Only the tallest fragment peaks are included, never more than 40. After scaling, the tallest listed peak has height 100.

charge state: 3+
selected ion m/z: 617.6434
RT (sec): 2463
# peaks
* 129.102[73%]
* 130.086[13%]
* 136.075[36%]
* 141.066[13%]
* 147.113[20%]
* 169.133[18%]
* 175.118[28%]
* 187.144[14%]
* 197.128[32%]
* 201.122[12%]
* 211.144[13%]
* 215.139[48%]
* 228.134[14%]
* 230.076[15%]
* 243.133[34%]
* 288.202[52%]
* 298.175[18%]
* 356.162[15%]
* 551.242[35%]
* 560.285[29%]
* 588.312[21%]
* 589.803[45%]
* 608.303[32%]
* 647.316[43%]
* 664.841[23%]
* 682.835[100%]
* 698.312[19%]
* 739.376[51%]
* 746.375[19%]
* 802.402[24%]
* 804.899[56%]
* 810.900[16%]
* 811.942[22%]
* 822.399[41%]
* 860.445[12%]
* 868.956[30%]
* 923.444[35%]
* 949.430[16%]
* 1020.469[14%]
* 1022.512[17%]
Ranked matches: {"ELMLADANELHGRPER": "90%"}
PTMs: none; Monoisotopic mass: 1849.9105 Da; Backbone bonds with an ion: 6 of 15; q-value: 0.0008; From protein: Flavin-containing monooxygenase (A0A7M7ITC8); Protein positions: 431-446; Organism: Nasonia vitripennis; Neutral mass: 1849.908 Da
Peak labels: 175.118 y1, 589.803 y10^2, 647.316 y11^2, 682.835 y12^2, 739.376 y13^2, 804.899 y14^2, 243.133 b2, 356.162 b3-18, 215.139 a2

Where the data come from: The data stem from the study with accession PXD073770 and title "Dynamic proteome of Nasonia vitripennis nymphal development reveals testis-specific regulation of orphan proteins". Derived from Nasonia vitripennis. Protein digestion was performed with trypsin. Run on Q Exactive HF.